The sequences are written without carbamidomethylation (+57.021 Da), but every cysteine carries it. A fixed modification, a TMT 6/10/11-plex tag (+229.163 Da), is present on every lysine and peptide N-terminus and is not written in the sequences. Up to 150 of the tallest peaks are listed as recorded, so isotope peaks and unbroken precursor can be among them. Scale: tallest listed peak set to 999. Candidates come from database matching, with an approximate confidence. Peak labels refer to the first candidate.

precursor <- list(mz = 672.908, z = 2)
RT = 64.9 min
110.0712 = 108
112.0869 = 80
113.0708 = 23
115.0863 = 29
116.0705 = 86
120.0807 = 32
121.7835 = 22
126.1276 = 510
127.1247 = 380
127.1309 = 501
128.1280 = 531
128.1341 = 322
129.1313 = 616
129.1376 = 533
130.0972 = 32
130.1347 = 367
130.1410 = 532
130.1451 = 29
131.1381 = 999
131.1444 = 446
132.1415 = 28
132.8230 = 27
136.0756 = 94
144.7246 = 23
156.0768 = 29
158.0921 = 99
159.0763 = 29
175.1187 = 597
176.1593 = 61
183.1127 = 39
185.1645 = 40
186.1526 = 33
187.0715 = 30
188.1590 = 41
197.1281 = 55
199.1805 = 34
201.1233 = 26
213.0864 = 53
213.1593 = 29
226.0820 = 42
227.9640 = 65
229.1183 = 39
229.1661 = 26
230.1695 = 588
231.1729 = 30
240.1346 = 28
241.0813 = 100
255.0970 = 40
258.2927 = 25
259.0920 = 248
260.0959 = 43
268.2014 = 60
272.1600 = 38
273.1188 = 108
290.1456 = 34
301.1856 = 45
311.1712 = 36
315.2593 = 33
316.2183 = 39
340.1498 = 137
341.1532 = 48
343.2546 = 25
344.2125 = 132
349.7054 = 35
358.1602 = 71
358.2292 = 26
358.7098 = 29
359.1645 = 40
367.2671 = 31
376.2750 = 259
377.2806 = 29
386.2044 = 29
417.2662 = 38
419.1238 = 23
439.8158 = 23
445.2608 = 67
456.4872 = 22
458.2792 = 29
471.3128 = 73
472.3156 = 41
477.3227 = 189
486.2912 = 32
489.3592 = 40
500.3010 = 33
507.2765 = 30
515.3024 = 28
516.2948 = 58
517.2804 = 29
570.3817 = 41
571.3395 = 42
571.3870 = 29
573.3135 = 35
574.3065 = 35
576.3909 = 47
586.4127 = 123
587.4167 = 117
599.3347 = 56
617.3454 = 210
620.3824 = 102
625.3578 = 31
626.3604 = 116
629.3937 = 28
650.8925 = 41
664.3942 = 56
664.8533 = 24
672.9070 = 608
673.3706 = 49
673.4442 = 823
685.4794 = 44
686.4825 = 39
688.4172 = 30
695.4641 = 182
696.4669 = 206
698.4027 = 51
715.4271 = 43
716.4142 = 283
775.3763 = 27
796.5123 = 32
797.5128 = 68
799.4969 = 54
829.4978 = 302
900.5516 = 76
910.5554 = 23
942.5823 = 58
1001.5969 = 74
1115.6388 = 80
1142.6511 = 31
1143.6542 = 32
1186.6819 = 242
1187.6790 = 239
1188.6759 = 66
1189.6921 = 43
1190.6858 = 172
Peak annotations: 131.1381 tag reporter | 129.1313 tag reporter | 672.9070 precursor++ | 175.1187 y1+ | 230.1695 whole tag | 129.1376 tag reporter | 130.1410 tag reporter | 128.1280 tag reporter | 126.1276 tag reporter | 127.1309 tag reporter | 131.1444 tag reporter | 127.1247 tag reporter | 130.1347 tag reporter | 128.1341 tag reporter | 829.4978 b6+ | 716.4142 b5+ | 617.3454 b4+ | 344.2125 b1+ | 273.1188 y2-NH3+ | 158.0921 y1-NH3+ | 112.0869 imm(R-NH3) | 900.5516 y8+ | 1001.5969 y9+ | 445.2608 b2+ | 516.2948 b3+ | 942.5823 b7+ | 664.3942 precursor-NH3++ | 599.3347 b4-H2O+ | 698.4027 b5-H2O+ | 316.2183 a1+ | 272.1600 int(ATV) | 417.2662 a2+ | 290.1456 y2+ | 231.1729 whole tag iso1 | 688.4172 a5+ | 130.1451 tag reporter | 386.2044 y3-NH3+ | 132.1415 tag reporter iso1 | 629.3937 y5+
Shortlist:
1. NTATVLLLDR (0.99)
Chemical formula: C56[13C]4H106N15[15N]O18
Calculated monoisotopic mass: 1343.7976 Da
Intensity explained: 60%
Cleavages seen: 9 of 9
Neutral mass: 1343.801 Da
Residues whose order the peaks leave open: none

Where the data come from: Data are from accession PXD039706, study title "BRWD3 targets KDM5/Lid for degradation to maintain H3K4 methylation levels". The biological source of the sample is Drosophila melanogaster. Experimental condition: material: embryos; time: 18-24 h after egg laying; extract: anti-HA immunoprecipitation; mixed conditions: BRWD3-HA IP and Oregon-R control IP, 3 replicates each. The sample was digested using trypsin. The spectra come from Orbitrap Fusion, and fragmentation was by HCD.